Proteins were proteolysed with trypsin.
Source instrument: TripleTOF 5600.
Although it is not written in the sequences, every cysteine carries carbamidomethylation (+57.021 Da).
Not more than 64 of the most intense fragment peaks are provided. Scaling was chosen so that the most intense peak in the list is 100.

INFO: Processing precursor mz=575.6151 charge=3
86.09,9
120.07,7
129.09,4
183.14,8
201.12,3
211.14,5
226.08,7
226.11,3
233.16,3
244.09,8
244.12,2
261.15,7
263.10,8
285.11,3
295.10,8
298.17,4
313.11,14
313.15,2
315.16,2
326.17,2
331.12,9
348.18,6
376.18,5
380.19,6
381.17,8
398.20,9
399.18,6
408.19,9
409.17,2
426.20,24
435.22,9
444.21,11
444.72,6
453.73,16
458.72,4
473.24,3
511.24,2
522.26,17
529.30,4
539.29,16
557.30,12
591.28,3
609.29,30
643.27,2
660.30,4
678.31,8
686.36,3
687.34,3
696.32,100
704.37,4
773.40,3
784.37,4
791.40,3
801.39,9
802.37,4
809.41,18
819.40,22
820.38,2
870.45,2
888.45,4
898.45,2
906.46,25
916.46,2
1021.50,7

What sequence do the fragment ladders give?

The neutral mass is 1723.823 Da for the 3+ precursor at m/z 575.6151.

y series, read from the C-terminus, beginning at water plus a proton (19.018):
y2 261.15: +242.13 = a gap, perhaps E + L/I, or K + N
y3 348.18: +87.03 = S
y4 435.22: +87.04 = S
y5 522.26: +87.04 = S
y6 609.29: +87.03 = S
y7 696.32: +87.03 = S
y8 809.41: +113.09 = L/I
y9 906.46: +97.05 = P
y10 1021.50: +115.04 = D
Final y -> MH+: 703.33 = unidentified residues

b ions in order from the N-terminus, measured from a proton (1.007):
b? 331.12: +330.11 = unidentified residues
b? 444.21: +113.09 = L/I
b? 557.30: +113.09 = L/I
b? 704.37: +147.07 = F
b? 819.40: +115.03 = D
b? 916.46: +97.06 = P

Result: [330.11 Da]LLFDPLSSSSS[242.13 Da], incomplete where a mass is shown. Read L as L or I.

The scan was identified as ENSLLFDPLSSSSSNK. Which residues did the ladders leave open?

ENS weighs 330.118, for the gap of 330.11.
NK weighs 242.138, for the gap of 242.13.
Total: 1723.826 Da calculated, 1723.823 Da from the precursor.

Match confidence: 99%
Explained peaks: 261.15 is y2; 313.11 is b3-H2O; 331.12 is b3; 348.18 is y3; 426.20 is b4-H2O; 435.22 is y4; 444.21 is b4; 444.72 is y9-H2O 2+; 453.73 is y9 2+; 473.24 is internal-LFDP; 511.24 is y10 2+; 522.26 is y5; 529.30 is a5; 539.29 is b5-H2O; 557.30 is b5; 591.28 is y6-H2O; 609.29 is y6; 678.31 is y7-H2O; 686.36 is b6-H2O; 687.34 is b6-NH3; 696.32 is y7; 704.37 is b6; 791.40 is y8-H2O; 801.39 is b7-H2O; 802.37 is b7-NH3; 809.41 is y8; 819.40 is b7; 888.45 is y9-H2O; 898.45 is b8-H2O; 906.46 is y9; 916.46 is b8; 1021.50 is y10